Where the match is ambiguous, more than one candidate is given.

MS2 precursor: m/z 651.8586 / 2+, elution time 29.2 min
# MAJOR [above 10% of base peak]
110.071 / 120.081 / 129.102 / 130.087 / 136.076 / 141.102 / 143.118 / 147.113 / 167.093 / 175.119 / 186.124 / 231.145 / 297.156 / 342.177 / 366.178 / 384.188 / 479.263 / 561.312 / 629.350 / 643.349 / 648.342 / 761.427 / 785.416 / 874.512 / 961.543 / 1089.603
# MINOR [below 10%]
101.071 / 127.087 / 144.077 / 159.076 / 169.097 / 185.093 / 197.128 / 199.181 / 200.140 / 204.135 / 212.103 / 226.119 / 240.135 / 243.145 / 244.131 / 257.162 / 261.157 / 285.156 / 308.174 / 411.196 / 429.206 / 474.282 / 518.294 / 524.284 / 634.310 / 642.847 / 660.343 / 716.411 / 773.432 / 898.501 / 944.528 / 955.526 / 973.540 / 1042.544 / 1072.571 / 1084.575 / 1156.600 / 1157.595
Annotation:
147.113 → y1
261.157 → y2
518.294 → y5
159.076 → b2
785.416 → b7
898.501 → b8
955.526 → b9
1156.600 → b11
129.102 → y1-H2O
130.087 → y1-NH3
243.145 → y2-H2O
244.131 → y2-NH3
642.847 → precursor-H2O++
643.349 → precursor-H2O++ iso1
1157.595 → b11 iso1
Best hit: ASLRELDLGSNK 0.90
Modifications: none | Formula: C54H95N17O20 | Theoretical neutral mass: 1301.6939 Da | Matched intensity: 22% | From protein: Ribonuclease inhibitor (RNH1, A0A3Q2GW51) | Residues: 449-460 | Taxon: Equus caballus | Measured neutral mass: 1301.703 Da | Order not fixed by the main ion series: A1-S2, L3-D7

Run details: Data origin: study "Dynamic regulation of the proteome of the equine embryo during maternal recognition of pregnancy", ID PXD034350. The sample was prepared from Equus caballus. Experimental condition: material: embryo (conceptus). The proteins had been digested by trypsin. These are HCD spectra acquired on Q Exactive HF.